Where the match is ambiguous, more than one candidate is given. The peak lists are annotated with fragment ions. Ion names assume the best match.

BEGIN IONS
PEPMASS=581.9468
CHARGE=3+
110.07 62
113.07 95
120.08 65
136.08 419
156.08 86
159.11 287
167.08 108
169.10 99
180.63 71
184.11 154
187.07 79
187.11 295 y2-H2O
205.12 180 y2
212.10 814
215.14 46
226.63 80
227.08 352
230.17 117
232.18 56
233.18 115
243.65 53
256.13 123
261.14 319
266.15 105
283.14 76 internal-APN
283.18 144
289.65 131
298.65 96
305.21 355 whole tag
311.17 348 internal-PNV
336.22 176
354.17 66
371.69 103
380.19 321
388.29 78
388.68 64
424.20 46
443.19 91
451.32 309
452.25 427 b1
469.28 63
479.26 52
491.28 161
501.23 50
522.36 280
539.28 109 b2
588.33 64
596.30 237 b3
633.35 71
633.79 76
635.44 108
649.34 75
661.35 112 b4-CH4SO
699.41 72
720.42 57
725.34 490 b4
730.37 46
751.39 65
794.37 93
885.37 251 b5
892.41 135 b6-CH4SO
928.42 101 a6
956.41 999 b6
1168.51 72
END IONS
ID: (tmtpro)-M(ox)SGEC(cam)APNVSVSVS, probability 99%
PTMs: a TMTpro tag on the N-terminus, oxidation on M1 and carbamidomethylation on C5; Molecular formula: C64[13C]7H119N17[15N]2O27S2; Intensity explained: 38%; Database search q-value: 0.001; From protein: Keratin, type II cytoskeletal 1 (KRT1, P04264); Location: 493-506; Termini: one end was not made by the enzyme; Stretches of unproven order: P7-S12, V13-S14

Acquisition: Sample: Rattus norvegicus. Antibody-directed photo-proximity biotinylation in live neurons, streptavidin enrichment, digestion, TMT labelling and fractionation; nanoLC C18 120 min gradient on Orbitrap Exploris 480 with FAIMS (-50/-57/-64 V), positive DDA, HCD. The protease here was trypsin. Note that the instrument was Orbitrap Exploris 480. Peaks come from MaxQuant's processed lists, in which most multiply charged fragments are given as 1+.